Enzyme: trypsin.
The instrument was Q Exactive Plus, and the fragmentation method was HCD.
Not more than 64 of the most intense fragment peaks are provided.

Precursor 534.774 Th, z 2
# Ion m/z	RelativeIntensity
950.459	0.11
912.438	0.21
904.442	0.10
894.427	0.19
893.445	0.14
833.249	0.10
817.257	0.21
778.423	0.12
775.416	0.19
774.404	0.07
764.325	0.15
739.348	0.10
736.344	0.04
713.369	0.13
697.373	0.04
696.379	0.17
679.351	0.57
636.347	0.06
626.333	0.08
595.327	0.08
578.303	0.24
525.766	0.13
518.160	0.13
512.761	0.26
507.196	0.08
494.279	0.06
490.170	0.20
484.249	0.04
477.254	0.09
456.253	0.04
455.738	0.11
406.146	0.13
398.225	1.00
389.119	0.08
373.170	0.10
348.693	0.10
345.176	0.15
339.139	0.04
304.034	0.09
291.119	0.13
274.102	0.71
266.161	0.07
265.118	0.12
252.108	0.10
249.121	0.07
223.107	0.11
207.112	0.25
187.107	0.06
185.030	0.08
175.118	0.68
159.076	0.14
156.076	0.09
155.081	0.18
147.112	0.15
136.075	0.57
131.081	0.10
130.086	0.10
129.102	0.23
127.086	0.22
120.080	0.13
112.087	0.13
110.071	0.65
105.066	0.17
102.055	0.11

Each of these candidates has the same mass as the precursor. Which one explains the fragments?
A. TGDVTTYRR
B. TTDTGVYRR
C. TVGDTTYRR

Answer: A

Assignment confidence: 0.99
Assignments: 398.225 (y(6)++), 274.102 (b(3)), 175.118 (y(1)), 679.351 (y(5)-NH3), 136.075 (imm Y), 578.303 (y(4)-NH3), 894.427 (b(8)), 696.379 (y(5)), 345.176 (a(4)), 893.445 (y(7)-NH3), 159.076 (b(2)), 525.766 (p-H2O++), 112.087 (imm R-NH3), 778.423 (y(6)-NH3), 265.118 (int TY), 950.459 (y(8)-NH3), 455.738 (y(7)++), 131.081 (a(2)), 373.170 (b(4)), 348.693 (y(5)++), 477.254 (y(3)-NH3), 595.327 (y(4)), 494.279 (y(3)), 484.249 (y(8)++)